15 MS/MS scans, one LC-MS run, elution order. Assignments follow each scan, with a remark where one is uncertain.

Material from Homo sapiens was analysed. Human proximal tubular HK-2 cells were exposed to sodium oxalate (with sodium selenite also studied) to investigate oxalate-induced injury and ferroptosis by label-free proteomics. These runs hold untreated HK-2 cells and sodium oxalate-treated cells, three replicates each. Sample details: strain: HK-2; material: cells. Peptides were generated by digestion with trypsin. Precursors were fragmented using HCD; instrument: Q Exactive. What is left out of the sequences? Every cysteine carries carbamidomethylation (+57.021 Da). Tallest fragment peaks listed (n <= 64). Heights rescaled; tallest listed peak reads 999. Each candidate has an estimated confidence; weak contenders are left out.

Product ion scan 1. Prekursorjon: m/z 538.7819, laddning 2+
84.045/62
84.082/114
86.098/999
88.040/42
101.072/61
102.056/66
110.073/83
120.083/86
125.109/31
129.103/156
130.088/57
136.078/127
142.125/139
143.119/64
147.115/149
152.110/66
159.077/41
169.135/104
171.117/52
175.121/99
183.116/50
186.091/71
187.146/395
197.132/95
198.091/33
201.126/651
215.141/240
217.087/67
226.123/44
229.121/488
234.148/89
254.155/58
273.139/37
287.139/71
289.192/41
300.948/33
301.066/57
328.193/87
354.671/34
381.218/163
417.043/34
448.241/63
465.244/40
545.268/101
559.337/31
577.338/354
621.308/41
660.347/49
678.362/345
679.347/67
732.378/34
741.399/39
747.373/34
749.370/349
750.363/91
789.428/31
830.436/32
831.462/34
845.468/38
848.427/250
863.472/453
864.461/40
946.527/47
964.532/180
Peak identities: 147.12 [y1+] | 621.31 [y5+] | 749.37 [y7+] | 848.43 [y8+] | 229.12 [b2+] | 328.19 [b3+] | 129.10 [y1-H2O+] | 130.09 [y1-NH3+] | 830.44 [y8-H2O+] | 381.22 [b4-H2O+] | 88.04 [a1+] | 201.13 [a2+] | 143.12 [int. VA-CO] | 171.12 [int. VA] | 84.08 [imm. K-NH3] | 86.10 [imm. L/I]
First choice: DLVAGSNCLK [0.50]
Observed mass: 1075.549 Da

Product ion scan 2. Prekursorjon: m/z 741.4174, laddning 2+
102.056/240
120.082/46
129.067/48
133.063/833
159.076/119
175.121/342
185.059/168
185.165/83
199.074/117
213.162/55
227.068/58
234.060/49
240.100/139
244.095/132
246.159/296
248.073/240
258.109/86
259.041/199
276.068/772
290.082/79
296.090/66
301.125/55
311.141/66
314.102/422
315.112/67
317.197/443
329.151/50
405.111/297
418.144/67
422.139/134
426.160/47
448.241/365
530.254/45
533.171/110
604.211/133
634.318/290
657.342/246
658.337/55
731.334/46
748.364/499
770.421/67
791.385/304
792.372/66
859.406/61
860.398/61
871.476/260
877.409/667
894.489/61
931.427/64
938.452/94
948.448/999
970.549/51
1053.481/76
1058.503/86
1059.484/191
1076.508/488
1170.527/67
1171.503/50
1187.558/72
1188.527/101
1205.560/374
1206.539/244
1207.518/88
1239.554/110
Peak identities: 175.12 [y1+] | 657.34 [y6+] | 770.42 [y7+] | 871.48 [y8+] | 970.55 [y9+] | 213.16 [b2+] | 185.17 [a2+] | 102.06 [imm. E]
First choice: LVANNVTLPAGEQR [0.80]
Observed mass: 1480.820 Da

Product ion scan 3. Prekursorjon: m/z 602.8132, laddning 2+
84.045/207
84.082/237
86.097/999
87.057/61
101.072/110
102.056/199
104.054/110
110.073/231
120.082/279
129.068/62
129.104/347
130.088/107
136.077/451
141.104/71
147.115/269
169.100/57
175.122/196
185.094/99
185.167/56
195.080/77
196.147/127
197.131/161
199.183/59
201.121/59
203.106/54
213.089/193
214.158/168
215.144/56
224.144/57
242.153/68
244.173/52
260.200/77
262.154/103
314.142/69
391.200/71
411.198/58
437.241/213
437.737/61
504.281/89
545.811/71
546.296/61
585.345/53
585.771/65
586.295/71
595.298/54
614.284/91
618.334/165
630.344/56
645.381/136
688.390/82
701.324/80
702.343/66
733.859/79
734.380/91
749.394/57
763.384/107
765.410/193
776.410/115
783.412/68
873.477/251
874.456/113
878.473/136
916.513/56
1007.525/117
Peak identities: 147.12 [y1+] | 260.20 [y2+] | 645.38 [y5+] | 873.48 [y7+] | 437.24 [y7++] | 129.10 [y1-H2O+] | 130.09 [y1-NH3+] | 213.09 [b2-H2O+] | 314.14 [b3-H2O+] | 102.06 [a1+] | 203.11 [a2+] | 614.28 [int. PMWQA] | 84.05 [imm. E-H2O] | 84.08 [imm. K-NH3] | 86.10 [imm. L/I] | 101.07 [imm. Q] | 104.05 [imm. M]
First choice: ETTPMWQALK [0.99]
Formula: C54H85N13O16S | Intensity explained: 43% | Observed mass: 1203.612 Da | Order not fixed by the main ion series: E1-T3, P4-M5, W6-A8

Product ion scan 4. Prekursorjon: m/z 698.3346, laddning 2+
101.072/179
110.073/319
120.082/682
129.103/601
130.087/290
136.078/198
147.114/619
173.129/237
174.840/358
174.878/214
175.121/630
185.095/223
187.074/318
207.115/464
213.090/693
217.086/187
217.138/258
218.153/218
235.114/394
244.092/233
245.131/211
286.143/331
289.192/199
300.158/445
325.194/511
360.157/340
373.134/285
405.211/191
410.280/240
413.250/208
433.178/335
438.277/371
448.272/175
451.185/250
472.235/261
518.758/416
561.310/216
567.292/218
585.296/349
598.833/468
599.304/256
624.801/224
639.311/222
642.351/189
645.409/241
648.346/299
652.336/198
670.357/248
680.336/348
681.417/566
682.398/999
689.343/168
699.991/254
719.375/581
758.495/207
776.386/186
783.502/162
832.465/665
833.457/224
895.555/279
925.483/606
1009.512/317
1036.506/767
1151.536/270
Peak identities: 147.11 [y1+] | 776.39 [y7+] | 1036.51 [y9+] | 518.76 [y9++] | 1151.54 [y10+] | 624.80 [y11++] | 245.13 [b2+] | 360.16 [b3+] | 129.10 [y1-H2O+] | 130.09 [y1-NH3+] | 217.14 [a2+] | 120.08 [imm. F] | 136.08 [imm. Y]
First choice: FPDPYDELNTGK [0.80]
Observed mass: 1394.655 Da

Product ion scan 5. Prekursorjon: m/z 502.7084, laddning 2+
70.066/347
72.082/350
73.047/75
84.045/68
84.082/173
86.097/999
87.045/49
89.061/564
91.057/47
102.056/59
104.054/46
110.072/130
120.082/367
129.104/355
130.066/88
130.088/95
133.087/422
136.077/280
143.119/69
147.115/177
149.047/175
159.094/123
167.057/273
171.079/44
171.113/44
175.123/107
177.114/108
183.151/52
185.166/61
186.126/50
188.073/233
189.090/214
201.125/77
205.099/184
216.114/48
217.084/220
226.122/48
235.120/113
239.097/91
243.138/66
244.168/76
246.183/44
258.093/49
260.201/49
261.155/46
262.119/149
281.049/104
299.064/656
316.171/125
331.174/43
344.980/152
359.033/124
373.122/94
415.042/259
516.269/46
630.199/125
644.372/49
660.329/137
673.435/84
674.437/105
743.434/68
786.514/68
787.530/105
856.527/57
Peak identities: 205.10 [y1+] | 262.12 [y2+] | 258.09 [b2+] | 373.12 [b3+] | 630.20 [b5+] | 70.07 [imm. P] | 86.10 [imm. L/I] | 159.09 [imm. W]
First choice: CPDPCIGW [0.70]
Observed mass: 1003.402 Da

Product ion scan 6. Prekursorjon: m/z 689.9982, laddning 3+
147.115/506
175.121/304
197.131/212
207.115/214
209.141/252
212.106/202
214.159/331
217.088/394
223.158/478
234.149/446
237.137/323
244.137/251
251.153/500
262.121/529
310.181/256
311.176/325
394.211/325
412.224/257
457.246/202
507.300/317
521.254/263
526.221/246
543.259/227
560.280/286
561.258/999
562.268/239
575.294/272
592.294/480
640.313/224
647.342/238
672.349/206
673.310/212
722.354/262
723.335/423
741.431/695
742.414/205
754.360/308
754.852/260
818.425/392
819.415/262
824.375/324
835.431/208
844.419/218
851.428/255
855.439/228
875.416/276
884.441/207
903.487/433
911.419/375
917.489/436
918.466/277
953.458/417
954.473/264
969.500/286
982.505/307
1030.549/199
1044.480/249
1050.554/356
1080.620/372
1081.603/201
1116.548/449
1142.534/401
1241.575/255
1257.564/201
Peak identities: 175.12 [y1+] | 521.25 [y4+] | 592.29 [y5+] | 723.34 [y6+] | 824.38 [y7+] | 911.42 [y8+] | 884.44 [b8+] | 1044.48 [b9+]
First choice: LPIENTTDCLSTMASVCR [0.90]
Formula: C83H142N24O31S3 | Intensity explained: 13% | Observed mass: 2066.973 Da | Order not fixed by the main ion series: L1-D8, S15-C17

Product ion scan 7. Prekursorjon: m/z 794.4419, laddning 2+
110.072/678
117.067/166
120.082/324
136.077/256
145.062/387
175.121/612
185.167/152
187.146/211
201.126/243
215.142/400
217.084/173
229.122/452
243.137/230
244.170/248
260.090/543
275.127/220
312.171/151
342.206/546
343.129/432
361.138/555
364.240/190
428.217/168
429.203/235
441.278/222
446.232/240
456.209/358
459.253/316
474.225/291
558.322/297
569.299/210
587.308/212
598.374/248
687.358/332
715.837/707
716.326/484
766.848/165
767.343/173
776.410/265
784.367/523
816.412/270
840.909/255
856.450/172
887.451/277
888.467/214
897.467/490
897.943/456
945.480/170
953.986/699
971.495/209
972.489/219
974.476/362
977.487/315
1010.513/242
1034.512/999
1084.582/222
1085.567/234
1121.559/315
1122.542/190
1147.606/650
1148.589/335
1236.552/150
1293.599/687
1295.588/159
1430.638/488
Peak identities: 175.12 [y1+] | 776.41 [y8+] | 977.49 [y11+] | 1034.51 [y12+] | 1147.61 [y13+] | 229.12 [b2+] | 342.21 [b3+] | 441.28 [b4+] | 201.13 [a2+]
First choice: EVLVLGGGSGGITMAAR [0.90]
Formula: C67H118N20O22S | Intensity explained: 20% | Observed mass: 1586.869 Da | Order not fixed by the main ion series: E1-V2, G7-S9, G10-A16

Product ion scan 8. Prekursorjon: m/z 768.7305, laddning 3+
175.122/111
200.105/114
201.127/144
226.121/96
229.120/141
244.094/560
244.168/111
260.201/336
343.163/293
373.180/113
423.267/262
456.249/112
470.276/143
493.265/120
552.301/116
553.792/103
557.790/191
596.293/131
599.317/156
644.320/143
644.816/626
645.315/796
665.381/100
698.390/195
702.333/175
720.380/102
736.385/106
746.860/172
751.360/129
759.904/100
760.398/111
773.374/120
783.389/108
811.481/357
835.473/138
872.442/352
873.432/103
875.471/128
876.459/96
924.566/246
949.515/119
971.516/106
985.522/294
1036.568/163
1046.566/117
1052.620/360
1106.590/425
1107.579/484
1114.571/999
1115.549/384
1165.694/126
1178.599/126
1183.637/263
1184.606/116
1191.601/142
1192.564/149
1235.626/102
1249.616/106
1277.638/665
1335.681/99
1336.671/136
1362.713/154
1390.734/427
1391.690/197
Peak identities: 244.17 [y2+] | 835.47 [y8+] | 949.52 [y9+] | 1036.57 [y10+] | 1183.64 [y11+] | 244.09 [b2+] | 343.16 [b3+] | 456.25 [b4+]
First choice: DQVLVGSYCVFSNQGGLVHPK [0.90]
Formula: C102H158N28O31S | Intensity explained: 13% | Observed mass: 2303.170 Da | Order not fixed by the main ion series: D1-Q2, V5-V10, Q14-H19, P20-K21

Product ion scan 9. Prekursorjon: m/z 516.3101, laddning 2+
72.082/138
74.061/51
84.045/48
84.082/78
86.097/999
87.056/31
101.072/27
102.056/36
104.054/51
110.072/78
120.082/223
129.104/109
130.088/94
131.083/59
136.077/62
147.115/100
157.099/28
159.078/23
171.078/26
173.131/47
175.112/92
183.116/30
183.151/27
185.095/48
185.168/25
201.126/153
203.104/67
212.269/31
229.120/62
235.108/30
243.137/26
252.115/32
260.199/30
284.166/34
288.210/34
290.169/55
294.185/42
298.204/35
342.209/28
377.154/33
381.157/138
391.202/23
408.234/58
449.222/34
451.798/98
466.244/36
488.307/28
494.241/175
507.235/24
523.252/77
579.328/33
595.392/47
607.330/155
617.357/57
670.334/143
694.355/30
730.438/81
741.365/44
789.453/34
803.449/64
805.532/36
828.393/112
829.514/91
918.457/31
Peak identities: 147.12 [y1+] | 488.31 [y4+] | 617.36 [y5+] | 730.44 [y6+] | 829.51 [y7+] | 203.10 [b2+] | 129.10 [y1-H2O+] | 130.09 [y1-NH3+] | 185.10 [b2-H2O+] | 284.17 [b3-H2O+] | 74.06 [a1+] | 175.11 [a2+] | 342.21 [int. VLE] | 72.08 [imm. V] | 84.05 [imm. E-H2O] | 84.08 [imm. K-NH3] | 86.10 [imm. L/I] | 102.06 [imm. E]
First choice: TTVLELLDK [0.99]
Formula: C46H82N10O16 | Intensity explained: 45% | Observed mass: 1030.606 Da | Order not fixed by the main ion series: L6-D8

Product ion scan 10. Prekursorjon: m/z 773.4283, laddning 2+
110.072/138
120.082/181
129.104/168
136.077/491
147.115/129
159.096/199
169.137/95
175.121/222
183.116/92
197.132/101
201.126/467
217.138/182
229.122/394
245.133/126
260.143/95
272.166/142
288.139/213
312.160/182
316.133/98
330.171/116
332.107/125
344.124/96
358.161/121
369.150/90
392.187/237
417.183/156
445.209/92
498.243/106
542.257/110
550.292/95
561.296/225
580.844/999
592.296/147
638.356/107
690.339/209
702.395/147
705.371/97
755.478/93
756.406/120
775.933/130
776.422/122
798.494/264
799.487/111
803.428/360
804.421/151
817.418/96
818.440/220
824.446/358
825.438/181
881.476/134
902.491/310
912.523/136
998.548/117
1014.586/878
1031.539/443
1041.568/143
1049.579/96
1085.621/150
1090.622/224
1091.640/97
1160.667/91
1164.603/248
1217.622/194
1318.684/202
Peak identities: 175.12 [y1+] | 798.49 [y6+] | 229.12 [b2+] | 392.19 [b3+] | 201.13 [a2+] | 136.08 [imm. Y]
First choice: DLYLENPEIK[Carbamyl]IR [0.75]
Observed mass: 1544.842 Da

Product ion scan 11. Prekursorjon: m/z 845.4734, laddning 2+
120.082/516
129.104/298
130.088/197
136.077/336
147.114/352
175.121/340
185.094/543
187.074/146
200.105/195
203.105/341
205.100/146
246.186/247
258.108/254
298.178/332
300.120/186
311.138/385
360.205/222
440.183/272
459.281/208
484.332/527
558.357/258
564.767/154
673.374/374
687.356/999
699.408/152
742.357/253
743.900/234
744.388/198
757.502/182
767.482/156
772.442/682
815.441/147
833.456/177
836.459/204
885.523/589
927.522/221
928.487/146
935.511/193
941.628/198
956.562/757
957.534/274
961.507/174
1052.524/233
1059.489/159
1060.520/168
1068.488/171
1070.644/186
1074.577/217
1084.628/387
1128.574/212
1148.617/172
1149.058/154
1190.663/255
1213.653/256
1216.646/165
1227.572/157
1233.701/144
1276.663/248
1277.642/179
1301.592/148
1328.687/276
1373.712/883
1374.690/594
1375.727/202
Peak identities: 147.11 [y1+] | 246.19 [y2+] | 757.50 [y6+] | 941.63 [y8+] | 1070.64 [y9+] | 1233.70 [y10+] | 200.11 [b2+] | 129.10 [y1-H2O+] | 130.09 [y1-NH3+] | 673.37 [y11-NH3++] | 772.44 [y13-H2O++] | 311.14 [b3-NH3+] | 440.18 [b4-NH3+] | 836.46 [precursor-H2O++] | 136.08 [imm. Y]
First choice: QAQEYEALLNIK[Carbamyl]VK [0.80]
Observed mass: 1688.932 Da

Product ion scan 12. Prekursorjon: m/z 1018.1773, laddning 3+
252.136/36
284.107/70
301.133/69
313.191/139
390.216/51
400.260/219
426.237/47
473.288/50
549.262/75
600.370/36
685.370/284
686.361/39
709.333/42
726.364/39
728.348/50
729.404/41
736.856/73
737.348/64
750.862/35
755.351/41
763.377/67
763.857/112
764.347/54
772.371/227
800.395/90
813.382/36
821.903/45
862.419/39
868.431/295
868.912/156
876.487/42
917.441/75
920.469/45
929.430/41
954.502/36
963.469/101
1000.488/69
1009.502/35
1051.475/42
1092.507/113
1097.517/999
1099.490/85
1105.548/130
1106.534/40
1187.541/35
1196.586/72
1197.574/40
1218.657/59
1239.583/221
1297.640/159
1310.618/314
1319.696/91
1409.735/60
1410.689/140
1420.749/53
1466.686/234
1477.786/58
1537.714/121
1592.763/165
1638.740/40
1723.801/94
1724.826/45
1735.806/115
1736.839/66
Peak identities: 390.22 [y3+] | 929.43 [y7+] | 1097.52 [y9+] | 549.26 [y9++] | 1196.59 [y10+] | 1297.64 [y11+] | 1187.54 [b11+] | 736.86 [b13++] | 772.37 [b14++] | 821.90 [b15++] | 1099.49 [b10-NH3+] | 728.35 [b13-NH3++] | 763.38 [b14-H2O++] | 763.86 [b14-NH3++] | 813.38 [b15-NH3++] | 920.47 [b17-NH3++]
First choice: ETAENYLGHTAK[Carbamyl]NAVITVPAYFNDSQR [0.20] / [Carbamyl]-ETAENYLGHTAKNAVITVPAYFNDSQR [0.15]
Positional isomers that this scan does not fully resolve.
Observed mass: 3051.510 Da

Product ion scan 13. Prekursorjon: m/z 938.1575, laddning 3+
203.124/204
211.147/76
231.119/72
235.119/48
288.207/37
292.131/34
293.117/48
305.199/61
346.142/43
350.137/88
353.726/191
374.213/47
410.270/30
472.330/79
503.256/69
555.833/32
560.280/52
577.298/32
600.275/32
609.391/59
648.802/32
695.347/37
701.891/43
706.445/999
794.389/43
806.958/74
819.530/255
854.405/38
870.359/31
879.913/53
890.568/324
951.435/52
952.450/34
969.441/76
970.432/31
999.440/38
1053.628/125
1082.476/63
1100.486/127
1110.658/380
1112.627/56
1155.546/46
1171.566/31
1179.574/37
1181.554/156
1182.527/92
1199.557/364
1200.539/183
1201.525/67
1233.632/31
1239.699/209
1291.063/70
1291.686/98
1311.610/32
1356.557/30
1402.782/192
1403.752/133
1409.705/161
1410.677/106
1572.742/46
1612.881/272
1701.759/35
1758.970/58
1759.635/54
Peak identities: nothing assigned
First choice: not identified
Observed mass: 2811.451 Da

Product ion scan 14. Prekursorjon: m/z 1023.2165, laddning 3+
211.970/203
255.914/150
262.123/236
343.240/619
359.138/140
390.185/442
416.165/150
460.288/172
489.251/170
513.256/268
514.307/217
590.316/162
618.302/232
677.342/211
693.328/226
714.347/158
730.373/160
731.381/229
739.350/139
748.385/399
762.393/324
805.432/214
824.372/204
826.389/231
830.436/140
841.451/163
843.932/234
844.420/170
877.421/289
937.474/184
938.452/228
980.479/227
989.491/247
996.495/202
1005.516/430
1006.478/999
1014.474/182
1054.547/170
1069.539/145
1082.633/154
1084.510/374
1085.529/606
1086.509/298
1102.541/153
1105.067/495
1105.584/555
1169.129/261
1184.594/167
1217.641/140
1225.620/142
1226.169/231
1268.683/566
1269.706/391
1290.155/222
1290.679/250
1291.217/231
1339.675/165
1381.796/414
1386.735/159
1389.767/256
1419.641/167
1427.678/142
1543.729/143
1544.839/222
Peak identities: 343.24 [y3+] | 1082.63 [y9+] | 1268.68 [y11+] | 1381.80 [y12+] | 1544.84 [y13+] | 841.45 [y14++] | 1105.07 [y19++] | 1169.13 [y20++] | 262.12 [b2+] | 390.19 [b3+] | 489.25 [b4+] | 618.30 [b5+] | 731.38 [b6+] | 1386.74 [b12+] | 762.39 [b13++] | 843.93 [b14++] | 1217.64 [b21++] | 714.35 [b6-NH3+] | 1290.16 [b22-H2O++]
First choice: FNQVEIKPEMIGHYLGEFSITYKPVK [0.90]
Formula: C144H219N33O39S | Intensity explained: 33% | Observed mass: 3066.628 Da | Order not fixed by the main ion series: F1-N2, P8-G12, G16-E17, F18-T21, Y22-K23, P24-K26

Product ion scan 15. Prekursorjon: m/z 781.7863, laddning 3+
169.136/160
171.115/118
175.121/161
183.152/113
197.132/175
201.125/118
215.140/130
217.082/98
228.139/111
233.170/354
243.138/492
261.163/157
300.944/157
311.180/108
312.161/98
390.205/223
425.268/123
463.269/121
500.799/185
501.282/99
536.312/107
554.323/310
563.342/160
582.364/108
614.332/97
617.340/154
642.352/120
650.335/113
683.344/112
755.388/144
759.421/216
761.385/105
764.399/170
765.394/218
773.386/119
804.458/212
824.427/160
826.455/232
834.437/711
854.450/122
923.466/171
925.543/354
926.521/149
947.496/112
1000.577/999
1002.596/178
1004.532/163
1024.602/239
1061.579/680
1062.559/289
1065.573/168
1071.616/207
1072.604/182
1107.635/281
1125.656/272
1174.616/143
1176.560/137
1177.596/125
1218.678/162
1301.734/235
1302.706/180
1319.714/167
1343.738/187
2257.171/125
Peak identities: 804.46 [y7+] | 1000.58 [y9+] | 1071.62 [y10+] | 536.31 [y10++] | 1218.68 [y11+] | 1319.71 [y12+] | 759.42 [y14++] | 826.46 [b8+] | 925.54 [b9+] | 463.27 [b9++] | 1024.60 [b10+] | 1125.66 [b11+] | 1343.74 [b13+] | 1301.73 [y12-H2O+] | 1302.71 [y12-NH3+] | 1107.64 [b11-H2O+] | 554.32 [b11-H2O++]
First choice: TGILRPGMVVTFAPVNITTEVK [0.90]
Formula: C106H179N27O30S | Intensity explained: 35% | Observed mass: 2342.337 Da | Order not fixed by the main ion series: T1-M8, P14-V15, N16-K22